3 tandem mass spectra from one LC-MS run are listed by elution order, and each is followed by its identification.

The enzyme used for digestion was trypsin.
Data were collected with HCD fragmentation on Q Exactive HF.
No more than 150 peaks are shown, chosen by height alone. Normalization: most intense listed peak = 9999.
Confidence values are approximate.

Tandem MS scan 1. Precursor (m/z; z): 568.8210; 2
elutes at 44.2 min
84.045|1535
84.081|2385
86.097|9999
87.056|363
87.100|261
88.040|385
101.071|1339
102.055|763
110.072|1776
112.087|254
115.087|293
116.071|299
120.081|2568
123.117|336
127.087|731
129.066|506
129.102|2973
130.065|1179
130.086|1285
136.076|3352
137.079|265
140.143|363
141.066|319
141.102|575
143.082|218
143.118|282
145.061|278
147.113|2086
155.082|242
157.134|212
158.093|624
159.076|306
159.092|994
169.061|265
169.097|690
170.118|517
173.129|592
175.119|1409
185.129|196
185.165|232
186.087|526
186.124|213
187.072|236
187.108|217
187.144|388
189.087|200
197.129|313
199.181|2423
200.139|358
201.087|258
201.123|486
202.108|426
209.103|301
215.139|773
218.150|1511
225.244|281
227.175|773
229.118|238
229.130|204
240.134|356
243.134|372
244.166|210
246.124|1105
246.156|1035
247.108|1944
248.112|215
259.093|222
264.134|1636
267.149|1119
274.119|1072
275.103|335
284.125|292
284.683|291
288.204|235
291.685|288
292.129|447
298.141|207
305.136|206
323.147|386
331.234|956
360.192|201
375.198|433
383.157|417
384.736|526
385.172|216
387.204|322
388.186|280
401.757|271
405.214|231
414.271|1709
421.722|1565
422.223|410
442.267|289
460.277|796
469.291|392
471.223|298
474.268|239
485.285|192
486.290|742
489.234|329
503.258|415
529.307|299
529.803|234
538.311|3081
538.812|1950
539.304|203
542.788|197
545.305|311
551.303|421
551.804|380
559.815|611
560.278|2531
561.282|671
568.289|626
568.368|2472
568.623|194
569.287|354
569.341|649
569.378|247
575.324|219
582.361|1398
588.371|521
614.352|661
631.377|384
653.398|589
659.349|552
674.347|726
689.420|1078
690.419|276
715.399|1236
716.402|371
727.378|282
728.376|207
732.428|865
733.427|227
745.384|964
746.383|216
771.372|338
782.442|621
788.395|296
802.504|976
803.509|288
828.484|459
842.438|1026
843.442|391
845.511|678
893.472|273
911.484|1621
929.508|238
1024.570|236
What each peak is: 147.113 is y1, 218.150 is y2, 331.234 is y3, 460.277 is y4, 631.377 is y5, 732.428 is y6, 845.511 is y7, 292.129 is b2, 405.214 is b3, 129.102 is y1-18, 130.086 is y1-17, 200.139 is y2-18, 201.123 is y2-17, 442.267 is y4-18, 614.352 is y5-17, 715.399 is y6-17, 828.484 is y7-17, 274.119 is b2-18, 275.103 is b2-17, 387.204 is b3-18, 388.186 is b3-17, 489.234 is b4-17, 659.349 is b5-18, 788.395 is b6-18, 101.071 is a1, 264.134 is a2, 559.815 is precursor-18^2, 84.045 is immonium E-18, 84.081 is immonium K-17, 86.097 is immonium L/I, 102.055 is immonium E, 136.076 is immonium Y, 87.100 is immonium L/I iso1, 137.079 is immonium Y iso1, 716.402 is y6-17 iso1, 733.427 is y6 iso1
Proposed sequence: QYLTK(carb)ELAK
Estimated probability: 90%
Alternatives: none found
Formula: C51H85N13O16
Bond coverage: 7 of 8

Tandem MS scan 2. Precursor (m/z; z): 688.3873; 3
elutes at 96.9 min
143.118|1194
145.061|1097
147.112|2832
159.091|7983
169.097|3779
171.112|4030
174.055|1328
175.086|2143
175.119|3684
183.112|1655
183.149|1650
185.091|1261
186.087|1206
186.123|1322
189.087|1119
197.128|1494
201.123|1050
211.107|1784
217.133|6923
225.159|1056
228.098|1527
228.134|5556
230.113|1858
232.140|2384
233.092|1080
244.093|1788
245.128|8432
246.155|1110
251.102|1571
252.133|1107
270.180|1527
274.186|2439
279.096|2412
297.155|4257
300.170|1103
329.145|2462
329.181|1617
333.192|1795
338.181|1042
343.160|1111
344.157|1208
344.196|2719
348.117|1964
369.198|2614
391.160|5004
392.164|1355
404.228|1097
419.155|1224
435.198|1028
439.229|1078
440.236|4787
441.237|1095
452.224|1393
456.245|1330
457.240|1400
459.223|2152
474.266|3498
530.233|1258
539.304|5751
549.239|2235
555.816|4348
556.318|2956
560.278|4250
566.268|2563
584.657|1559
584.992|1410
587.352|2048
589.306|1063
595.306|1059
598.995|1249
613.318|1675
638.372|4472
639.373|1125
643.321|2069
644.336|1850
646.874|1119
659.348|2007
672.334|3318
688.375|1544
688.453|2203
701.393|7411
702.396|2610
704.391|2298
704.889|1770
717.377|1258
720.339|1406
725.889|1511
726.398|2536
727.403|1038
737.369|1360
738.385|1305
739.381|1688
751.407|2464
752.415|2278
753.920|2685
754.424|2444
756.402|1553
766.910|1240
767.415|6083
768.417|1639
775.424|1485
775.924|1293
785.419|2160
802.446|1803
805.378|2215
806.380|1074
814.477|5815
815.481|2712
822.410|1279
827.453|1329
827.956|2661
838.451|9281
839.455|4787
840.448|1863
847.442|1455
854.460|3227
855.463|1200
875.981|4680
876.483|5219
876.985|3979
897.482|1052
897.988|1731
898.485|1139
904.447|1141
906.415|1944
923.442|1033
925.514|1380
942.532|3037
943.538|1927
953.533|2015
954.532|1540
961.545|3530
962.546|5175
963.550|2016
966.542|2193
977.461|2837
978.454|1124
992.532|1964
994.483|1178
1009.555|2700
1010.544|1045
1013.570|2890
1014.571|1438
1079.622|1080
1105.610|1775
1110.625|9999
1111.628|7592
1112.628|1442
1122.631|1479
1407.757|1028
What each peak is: 175.119 is y1, 274.186 is y2, 474.266 is y4, 587.352 is y5, 701.393 is y6, 814.477 is y7, 942.532 is y8, 1013.570 is y9, 1110.625 is y10, 555.816 is y10^2, 613.318 is b5, 726.398 is b6, 854.460 is b8, 953.533 is b9, 457.240 is y4-17, 925.514 is y8-17, 595.306 is b5-18, 201.123 is a1, 228.134 is internal-AGV, 270.180 is internal-VVA, 297.155 is internal-PAQ, 556.318 is y10^2 iso1, 702.396 is y6 iso1, 727.403 is b6 iso1, 815.481 is y7 iso1, 855.463 is b8 iso1, 943.538 is y8 iso1, 954.532 is b9 iso1, 1014.571 is y9 iso1, 1111.628 is y10 iso1, 1112.628 is y10 iso2
Proposed sequence: K(succ)VVADIAGVPAQINIAEVR
Estimated probability: 90%
Alternatives: none found
Formula: C91H155N25O29
Bond coverage: 12 of 18

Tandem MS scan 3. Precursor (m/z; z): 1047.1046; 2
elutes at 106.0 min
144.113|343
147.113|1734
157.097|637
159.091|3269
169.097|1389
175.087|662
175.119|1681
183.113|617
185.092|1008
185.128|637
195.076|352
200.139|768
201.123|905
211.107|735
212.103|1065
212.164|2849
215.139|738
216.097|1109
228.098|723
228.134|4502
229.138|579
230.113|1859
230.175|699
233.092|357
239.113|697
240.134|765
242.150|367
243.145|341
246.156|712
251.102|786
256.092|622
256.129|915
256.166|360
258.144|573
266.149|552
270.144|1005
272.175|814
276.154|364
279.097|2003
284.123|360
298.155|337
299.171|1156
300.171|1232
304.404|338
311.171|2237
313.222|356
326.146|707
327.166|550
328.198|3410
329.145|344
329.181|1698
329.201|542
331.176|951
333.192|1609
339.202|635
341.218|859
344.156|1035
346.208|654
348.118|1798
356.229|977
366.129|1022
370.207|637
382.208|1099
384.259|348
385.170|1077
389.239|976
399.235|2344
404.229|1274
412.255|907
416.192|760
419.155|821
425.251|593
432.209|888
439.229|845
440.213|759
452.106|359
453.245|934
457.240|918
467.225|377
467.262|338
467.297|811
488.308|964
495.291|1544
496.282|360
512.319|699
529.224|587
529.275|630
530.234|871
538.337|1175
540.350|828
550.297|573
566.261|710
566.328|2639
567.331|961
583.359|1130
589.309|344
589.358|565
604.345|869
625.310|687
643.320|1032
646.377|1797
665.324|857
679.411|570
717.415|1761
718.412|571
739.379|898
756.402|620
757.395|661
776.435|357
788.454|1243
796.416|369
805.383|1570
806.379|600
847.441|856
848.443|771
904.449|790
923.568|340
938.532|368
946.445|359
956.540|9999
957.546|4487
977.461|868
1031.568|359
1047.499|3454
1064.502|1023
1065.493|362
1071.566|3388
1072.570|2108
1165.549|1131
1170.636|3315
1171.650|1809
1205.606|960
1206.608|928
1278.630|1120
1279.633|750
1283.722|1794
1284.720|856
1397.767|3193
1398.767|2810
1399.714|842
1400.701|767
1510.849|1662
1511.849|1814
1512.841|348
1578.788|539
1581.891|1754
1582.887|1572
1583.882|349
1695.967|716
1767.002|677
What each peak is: 147.113 is y1, 276.154 is y2, 389.239 is y3, 488.308 is y4, 589.358 is y5, 646.377 is y6, 717.415 is y7, 788.454 is y8, 956.540 is y10, 1071.566 is y11, 1170.636 is y12, 1283.722 is y13, 1397.767 is y14, 1510.849 is y15, 1581.891 is y16, 157.097 is b2, 328.198 is b3, 399.235 is b4, 512.319 is b5, 583.359 is b6, 923.568 is b9, 258.144 is y2-18, 938.532 is y10-18, 311.171 is b3-17, 382.208 is b4-17, 495.291 is b5-17, 566.328 is b6-17, 679.411 is b7-17, 212.103 is internal-AGT-18, 230.113 is internal-AGT, 240.134 is internal-PAA, 256.166 is internal-ALA, 284.123 is internal-DPA, 299.171 is internal-AIN, 329.181 is internal-AGTV, 341.218 is internal-INL, 356.229 is internal-K(carb)AL, 412.255 is internal-LAIN, 329.201 is b3 iso1, 567.331 is b6-17 iso1, 718.412 is y7 iso1, 957.546 is y10 iso1, 1072.570 is y11 iso1, 1171.650 is y12 iso1, 1284.720 is y13 iso1, 1398.767 is y14 iso1, 1511.849 is y15 iso1, 1512.841 is y15 iso2, 1582.887 is y16 iso1, 1583.882 is y16 iso2
Proposed sequence: GVK(carb)ALAINLVDPAAAGTVIEK
Estimated probability: 90%
Alternatives: none found
Formula: C93H161N25O29
Bond coverage: 18 of 20